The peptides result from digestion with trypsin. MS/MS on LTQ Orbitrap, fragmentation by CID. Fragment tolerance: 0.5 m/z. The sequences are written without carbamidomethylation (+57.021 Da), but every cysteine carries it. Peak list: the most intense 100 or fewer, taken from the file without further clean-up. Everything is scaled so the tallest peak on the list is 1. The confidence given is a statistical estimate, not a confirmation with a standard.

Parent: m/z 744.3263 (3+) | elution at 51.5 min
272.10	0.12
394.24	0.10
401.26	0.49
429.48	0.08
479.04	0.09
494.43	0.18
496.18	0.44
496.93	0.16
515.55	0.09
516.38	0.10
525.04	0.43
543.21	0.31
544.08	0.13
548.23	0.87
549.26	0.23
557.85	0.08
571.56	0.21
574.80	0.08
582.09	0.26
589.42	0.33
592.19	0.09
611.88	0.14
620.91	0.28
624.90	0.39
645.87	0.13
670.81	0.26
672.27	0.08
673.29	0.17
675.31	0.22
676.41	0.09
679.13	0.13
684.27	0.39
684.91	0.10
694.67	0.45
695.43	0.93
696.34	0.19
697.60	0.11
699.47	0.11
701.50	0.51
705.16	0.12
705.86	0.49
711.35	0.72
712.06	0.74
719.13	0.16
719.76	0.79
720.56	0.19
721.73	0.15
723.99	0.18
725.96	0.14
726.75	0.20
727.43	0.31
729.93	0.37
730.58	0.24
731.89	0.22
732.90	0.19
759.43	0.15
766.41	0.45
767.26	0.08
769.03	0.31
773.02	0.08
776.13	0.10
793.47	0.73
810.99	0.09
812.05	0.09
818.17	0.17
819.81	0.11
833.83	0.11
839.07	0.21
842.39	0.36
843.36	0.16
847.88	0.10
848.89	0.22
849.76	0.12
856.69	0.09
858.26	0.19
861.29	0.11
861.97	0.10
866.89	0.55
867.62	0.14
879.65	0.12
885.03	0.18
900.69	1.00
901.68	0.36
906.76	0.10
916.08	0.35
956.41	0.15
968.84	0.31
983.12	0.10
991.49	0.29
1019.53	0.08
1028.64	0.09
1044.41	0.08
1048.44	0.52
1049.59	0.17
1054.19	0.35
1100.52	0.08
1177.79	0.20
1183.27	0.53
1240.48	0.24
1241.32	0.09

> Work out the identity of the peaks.
695.43 -> y5, 548.23 -> y4, 719.76 -> b15-H3PO4^2, 712.06 -> parent-H3PO4^3, 793.47 -> b16-H3PO4^2, 866.89 -> b17-H3PO4^2, 1183.27 -> b11, 1048.44 -> y9, 401.26 -> y3, 766.41 -> y6, 496.18 -> y8^2, 624.90 -> y11^2, 684.27 -> b14-H3PO4^2, 729.93 -> y13^2, 916.08 -> b17^2, 1054.19 -> b10, 589.42 -> y10^2, 968.84 -> y17^2, 543.21 -> b11-H3PO4^2, 769.03 -> b15^2, 991.49 -> y8, 620.91 -> b12^2, 1240.48 -> b12, 696.34 -> y5 13C, 1049.59 -> y9 13C, 592.19 -> b11^2, 1241.32 -> b12 13C, 767.26 -> y6 13C, 773.02 -> b7

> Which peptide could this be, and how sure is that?
AGS[+79.9663]PRGS[+79.9663]PLAEGPQAFFPER, 99%

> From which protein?
RelA-associated inhibitor (Ppp1r13l, Q5I1X5), residues 181 to 200.

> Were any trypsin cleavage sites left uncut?
Yes: after R5 (1 in all).

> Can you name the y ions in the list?
y3, y4, y5, y6, y8, y9, y10, y11, y13 and y17.

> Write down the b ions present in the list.
b7, b10, b11, b12, b15 and b17.